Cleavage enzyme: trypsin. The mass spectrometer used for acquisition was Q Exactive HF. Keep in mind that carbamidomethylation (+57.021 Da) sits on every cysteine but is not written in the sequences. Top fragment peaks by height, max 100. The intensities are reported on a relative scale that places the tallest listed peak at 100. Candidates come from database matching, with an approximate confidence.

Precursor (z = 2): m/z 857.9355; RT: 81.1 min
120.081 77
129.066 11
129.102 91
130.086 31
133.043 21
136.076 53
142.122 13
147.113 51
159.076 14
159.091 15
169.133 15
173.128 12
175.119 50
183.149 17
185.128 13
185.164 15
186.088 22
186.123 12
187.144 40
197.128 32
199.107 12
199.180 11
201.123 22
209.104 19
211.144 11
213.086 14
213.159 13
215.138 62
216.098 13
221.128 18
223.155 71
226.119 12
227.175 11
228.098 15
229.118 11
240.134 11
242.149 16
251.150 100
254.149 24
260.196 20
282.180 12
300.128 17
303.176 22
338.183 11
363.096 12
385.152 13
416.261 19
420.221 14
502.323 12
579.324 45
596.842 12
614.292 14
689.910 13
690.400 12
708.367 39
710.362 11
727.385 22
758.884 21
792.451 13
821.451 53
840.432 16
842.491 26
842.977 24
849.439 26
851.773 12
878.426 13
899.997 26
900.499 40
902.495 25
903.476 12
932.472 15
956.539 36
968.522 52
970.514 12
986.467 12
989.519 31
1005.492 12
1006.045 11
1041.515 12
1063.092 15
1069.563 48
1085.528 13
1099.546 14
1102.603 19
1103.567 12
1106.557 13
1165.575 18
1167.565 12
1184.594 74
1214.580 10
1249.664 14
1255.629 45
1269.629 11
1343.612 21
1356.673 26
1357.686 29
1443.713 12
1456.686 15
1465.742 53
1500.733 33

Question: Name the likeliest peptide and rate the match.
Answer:
- LTGSTADTFLEYIQR | 0.99

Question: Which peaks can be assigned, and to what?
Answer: imm(F) at 120.081; imm(Y) at 136.076; y1 at 175.119; a2 at 187.144; b2-H2O at 197.128; b2 at 215.138; b3-H2O at 254.149; y2 at 303.176; y3 at 416.261; y4 at 579.324; y5 at 708.367; y6 at 821.451; y7 at 968.522; y8 at 1069.563; y9-NH3 at 1167.565; y9 at 1184.594; y10 at 1255.629; y11 at 1356.673; y11 isotope at 1357.686; y12 at 1443.713; y13 at 1500.733

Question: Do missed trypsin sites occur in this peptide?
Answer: No, none.

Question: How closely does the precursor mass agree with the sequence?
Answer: We calculate m/z 857.9360, so the error is -0.5 ppm.

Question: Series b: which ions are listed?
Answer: b2.

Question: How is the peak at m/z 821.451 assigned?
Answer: Ion: y6. m/z: 821.451. Corresponds to the last 6 residues (LEYIQR), charge 1+.